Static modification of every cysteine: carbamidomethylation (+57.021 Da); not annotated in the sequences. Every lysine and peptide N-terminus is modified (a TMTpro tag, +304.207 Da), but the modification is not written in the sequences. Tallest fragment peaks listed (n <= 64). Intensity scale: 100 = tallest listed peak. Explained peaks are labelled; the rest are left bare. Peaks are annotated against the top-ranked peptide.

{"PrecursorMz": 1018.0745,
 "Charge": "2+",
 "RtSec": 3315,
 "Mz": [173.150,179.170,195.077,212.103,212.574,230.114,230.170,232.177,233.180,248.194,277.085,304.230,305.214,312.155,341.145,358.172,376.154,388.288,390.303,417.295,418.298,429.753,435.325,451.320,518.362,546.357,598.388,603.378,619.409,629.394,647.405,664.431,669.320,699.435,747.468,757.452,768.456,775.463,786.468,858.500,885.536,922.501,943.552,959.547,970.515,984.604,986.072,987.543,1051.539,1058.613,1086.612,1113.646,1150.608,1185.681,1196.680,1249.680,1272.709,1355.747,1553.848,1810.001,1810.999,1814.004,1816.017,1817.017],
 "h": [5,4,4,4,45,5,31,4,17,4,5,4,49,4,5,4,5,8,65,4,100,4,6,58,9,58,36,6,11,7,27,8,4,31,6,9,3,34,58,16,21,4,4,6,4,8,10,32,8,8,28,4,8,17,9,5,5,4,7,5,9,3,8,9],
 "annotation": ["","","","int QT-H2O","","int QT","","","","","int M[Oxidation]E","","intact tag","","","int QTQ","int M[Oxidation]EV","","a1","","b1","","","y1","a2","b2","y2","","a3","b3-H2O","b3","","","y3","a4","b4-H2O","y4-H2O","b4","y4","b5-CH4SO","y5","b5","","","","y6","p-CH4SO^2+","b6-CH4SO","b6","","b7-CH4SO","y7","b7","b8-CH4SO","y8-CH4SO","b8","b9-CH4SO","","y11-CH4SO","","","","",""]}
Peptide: IQTQM[Oxidation]EVVSTFK
Assignment confidence: 0.99
Mods: oxidation on M5
Elemental formula: C78[13C]14H153N17[15N]4O27S
Theoretical neutral mass: 2034.1317 Da
Explained intensity: 77%
Protein's organism: Rattus norvegicus
Residues the ladder does not order: none

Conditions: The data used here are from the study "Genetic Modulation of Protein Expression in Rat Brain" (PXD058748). Species sampled: Rattus norvegicus. Conditions of this sample: material: whole brain. Proteolysis was carried out with trypsin. The fragmentation method was HCD, and the measurements were made on Orbitrap Fusion.